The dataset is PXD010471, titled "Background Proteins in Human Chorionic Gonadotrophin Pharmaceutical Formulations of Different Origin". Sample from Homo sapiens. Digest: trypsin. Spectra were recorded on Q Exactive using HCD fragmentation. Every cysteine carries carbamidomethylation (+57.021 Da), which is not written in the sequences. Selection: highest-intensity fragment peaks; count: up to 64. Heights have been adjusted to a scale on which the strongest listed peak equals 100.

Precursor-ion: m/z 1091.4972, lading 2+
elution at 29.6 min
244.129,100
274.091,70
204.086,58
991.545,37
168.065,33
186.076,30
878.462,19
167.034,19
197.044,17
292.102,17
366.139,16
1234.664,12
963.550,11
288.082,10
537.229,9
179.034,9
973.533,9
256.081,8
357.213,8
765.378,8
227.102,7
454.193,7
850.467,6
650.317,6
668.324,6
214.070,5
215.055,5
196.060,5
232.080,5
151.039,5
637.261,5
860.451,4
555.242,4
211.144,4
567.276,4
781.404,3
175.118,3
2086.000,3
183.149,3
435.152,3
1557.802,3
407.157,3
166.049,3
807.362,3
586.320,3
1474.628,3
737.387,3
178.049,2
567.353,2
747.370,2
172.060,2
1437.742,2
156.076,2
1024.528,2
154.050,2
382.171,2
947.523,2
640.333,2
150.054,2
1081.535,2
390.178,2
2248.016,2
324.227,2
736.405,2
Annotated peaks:
y2 +PQ: 244.129
y3 +L: 357.213
y5 +PI: 567.353
y10: 1024.528
b2 +LP: 211.144
b6: 567.276
b7 +T: 668.324
b8 +P: 765.378
b9 +I: 878.462
b10 +L: 991.545
y2-NH3: 227.102
b7-H2O: 650.317
b8-H2O: 747.370
b9-H2O: 860.451
b10-H2O: 973.533
a2: 183.149
a7: 640.333
a8: 737.387
a9: 850.467
a10: 963.550
HexNAc-2H2O oxonium: 168.065
HexNAc-H2O oxonium: 186.076
HexNAc oxonium: 204.086
NeuAc-H2O oxonium: 274.091
NeuAc oxonium: 292.102
HexHexNAc oxonium: 366.139
Y0: 1234.664
Y1: 1437.742
PIL internal: 324.227
PGPSD internal: 454.193
PGPSDT internal: 555.242
Likeliest peptide: LPGPSDTPILPQ plus O-linked sugar of composition HexNAc1Hex1NeuAc2 (+947.323 Da), site not determined, very likely
Neutral mass: 2180.980 Da